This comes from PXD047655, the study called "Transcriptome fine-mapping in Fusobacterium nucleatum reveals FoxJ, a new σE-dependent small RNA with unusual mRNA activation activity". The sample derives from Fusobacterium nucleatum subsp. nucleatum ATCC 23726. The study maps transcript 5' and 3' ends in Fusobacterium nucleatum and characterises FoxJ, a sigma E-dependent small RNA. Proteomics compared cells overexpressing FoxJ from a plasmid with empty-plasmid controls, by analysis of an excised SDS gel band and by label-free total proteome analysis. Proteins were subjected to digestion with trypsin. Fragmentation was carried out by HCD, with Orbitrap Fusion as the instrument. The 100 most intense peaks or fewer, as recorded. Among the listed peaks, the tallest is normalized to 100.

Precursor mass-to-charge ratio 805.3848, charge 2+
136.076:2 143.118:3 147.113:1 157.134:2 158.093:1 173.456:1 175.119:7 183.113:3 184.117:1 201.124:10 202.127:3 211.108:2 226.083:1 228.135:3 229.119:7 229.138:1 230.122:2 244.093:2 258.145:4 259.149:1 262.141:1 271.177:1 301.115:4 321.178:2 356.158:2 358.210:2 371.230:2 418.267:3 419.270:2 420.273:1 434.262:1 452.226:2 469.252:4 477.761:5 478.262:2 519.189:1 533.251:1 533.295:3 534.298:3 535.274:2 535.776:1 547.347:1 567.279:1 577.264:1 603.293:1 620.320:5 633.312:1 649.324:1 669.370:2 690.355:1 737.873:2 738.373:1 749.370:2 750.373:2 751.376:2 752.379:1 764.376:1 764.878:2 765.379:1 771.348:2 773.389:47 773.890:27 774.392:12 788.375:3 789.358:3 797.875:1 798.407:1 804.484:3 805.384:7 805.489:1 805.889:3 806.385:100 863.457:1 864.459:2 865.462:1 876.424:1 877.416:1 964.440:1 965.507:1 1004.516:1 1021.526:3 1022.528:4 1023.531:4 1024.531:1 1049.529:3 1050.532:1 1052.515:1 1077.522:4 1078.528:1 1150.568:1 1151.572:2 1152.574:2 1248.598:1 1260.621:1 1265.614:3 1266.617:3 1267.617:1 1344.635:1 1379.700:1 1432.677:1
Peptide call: ALYEDRESIPNM[+15.9949]R, 90%
Calculated mass: 1608.7566 Da
Error: -1.0 ppm
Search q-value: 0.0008
From protein: Beta-eliminating lyase (tnaA, D5RF17)
Location: 509-521
Matched peaks: 136.076 (imm(Y)), 157.134 (a2), 158.093 (y1-NH3), 175.119 (y1), 469.252 (y4-CH4SO), 533.251 (y4), 535.274 (y9-CH4SO 2+), 535.776 (y9-CH4SO 2+ M+1), 567.279 (y9 2+), 669.370 (y6-CH4SO), 773.389 (p-CH4SO 2+), 773.890 (p-CH4SO 2+ M+1), 774.392 (p-CH4SO 2+ M+2), 798.407 (y7-CH4SO), 805.384 (p 2+), 805.889 (p 2+ M+1), 964.440 (b8), 1049.529 (a9), 1050.532 (a9 M+1), 1077.522 (b9), 1078.528 (b9 M+1)